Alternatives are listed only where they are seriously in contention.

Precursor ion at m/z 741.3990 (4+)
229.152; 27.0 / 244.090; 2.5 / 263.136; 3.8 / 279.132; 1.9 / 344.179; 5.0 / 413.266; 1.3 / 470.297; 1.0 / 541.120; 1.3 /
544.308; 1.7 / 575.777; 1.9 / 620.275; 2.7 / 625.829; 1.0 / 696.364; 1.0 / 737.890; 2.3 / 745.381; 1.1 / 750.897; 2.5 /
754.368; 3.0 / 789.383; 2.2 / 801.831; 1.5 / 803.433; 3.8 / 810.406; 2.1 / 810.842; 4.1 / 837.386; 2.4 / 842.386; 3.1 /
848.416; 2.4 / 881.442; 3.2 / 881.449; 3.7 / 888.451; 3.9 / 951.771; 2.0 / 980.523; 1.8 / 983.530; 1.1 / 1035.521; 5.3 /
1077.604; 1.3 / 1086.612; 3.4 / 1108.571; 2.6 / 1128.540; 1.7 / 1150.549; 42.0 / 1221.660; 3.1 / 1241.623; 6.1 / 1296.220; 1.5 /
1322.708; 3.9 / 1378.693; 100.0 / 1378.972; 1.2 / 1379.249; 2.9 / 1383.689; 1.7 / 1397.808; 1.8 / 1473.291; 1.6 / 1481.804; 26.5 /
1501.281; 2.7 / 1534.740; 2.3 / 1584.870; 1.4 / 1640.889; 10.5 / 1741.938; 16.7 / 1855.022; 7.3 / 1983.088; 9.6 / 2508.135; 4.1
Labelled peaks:
- b2, 244.090
- b7, 696.364
- b8, 810.406
- b9, 881.449
- b10, 980.523
- y18-NH3++, 983.530
- y9, 1086.612
- b11, 1108.571
- b12, 1221.660
- y25++, 1296.220
- b13, 1322.708
- y12, 1397.808
- precursor++, 1481.804
- y15, 1640.889
- y16, 1741.938
- y17, 1855.022
- y18, 1983.088
Likeliest peptide: NEKPVGANAVQITGGEPTIRDDILDVIK 90%
Precursor mass error: -3.4 ppm
Matched intensity: 28%
Order taken from the database: N1-E2, P4-A7, G14-E16, P17-I19, R20-K28

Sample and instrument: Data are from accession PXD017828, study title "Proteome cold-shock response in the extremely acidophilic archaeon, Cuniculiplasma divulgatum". Sample species: Cuniculiplasma divulgatum. The study asks how the acidophilic archaeon Cuniculiplasma divulgatum responds to a short cold shock. Triplicate exponential cultures grown at 37 °C were split; one half was placed at 0 °C for 3 h while the other half stayed at 37 °C, and intracellular proteomes were compared by label-free quantification. The sample: strain: S5 (JCM 30642T); material: cells; medium: modified DSMZ medium 88. For digestion, trypsin was used.